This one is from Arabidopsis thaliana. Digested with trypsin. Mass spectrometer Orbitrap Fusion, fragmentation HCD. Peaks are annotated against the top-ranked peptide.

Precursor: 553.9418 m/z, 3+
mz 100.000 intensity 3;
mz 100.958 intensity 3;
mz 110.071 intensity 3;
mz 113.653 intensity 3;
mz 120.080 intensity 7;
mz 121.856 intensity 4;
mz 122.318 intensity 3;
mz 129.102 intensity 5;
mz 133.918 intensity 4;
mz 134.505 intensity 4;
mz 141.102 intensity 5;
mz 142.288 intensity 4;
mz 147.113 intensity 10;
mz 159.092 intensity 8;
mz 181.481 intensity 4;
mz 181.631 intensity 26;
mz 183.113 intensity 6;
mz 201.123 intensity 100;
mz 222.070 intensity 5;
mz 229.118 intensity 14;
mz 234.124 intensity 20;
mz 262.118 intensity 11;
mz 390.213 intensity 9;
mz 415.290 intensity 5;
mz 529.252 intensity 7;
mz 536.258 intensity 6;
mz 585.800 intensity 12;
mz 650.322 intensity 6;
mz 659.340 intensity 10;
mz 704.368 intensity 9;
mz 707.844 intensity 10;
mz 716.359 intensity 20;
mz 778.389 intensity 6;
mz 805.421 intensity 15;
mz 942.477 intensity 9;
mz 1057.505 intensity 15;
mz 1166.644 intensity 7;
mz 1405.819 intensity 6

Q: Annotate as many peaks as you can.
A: 110.07 [H immonium], 120.08 [F immonium], 129.10 [y1-H2O], 147.11 [y1], 159.09 [W immonium], 201.12 [a2], 229.12 [b2], 234.12 [NF-CO internal], 262.12 [NF internal], 390.21 [y3], 529.25 [y9++], 585.80 [y10++], 650.32 [y11-H2O++], 659.34 [y11++], 704.37 [y6], 707.84 [y12-NH3++], 716.36 [y12++], 805.42 [y7], 942.48 [y8], 1057.51 [y9]

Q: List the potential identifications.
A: DLNFIDHTSNIGWK [very strong, 99%]

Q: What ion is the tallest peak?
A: m/z 201.123, ion a2, the first 2 residues (DL), charge 1+, minus CO.

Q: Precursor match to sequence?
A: m/z (calc) = 553.9424; error = -1.0 ppm.

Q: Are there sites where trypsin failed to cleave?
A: Count: 0.